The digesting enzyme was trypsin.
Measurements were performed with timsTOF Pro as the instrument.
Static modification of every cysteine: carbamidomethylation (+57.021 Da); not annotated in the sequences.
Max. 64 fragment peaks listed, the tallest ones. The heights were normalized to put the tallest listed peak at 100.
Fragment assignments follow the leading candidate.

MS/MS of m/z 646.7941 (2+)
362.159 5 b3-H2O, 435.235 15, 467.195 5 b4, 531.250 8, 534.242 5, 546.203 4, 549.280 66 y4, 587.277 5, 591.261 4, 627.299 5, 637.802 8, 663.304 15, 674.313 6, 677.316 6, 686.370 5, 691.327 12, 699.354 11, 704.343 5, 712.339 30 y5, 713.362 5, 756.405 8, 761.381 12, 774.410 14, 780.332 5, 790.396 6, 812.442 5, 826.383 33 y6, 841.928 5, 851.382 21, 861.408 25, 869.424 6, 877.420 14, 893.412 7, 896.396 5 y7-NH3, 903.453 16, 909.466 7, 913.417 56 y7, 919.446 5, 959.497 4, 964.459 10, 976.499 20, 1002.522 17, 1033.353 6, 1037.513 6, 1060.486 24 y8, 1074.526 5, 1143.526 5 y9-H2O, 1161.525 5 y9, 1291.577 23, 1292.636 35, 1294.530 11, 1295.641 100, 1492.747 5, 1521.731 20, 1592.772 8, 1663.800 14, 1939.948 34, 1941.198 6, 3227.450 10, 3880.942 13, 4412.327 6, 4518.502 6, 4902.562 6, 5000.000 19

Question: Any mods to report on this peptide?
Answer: Negative.

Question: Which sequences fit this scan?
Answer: MTFSNYPYNR (99%)

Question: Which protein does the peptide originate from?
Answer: cyclin-dependent kinase (EDS130_LOCUS14169, A0A814FJW6, Adineta ricciae), residues 569 to 578 (other genes whose proteins hold it: 1).

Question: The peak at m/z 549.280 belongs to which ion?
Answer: m/z 549.280 is y4: the last 4 residues (PYNR), charge 1+.

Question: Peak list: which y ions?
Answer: y4, y5, y6, y7, y8 and y9.

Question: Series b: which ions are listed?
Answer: b4.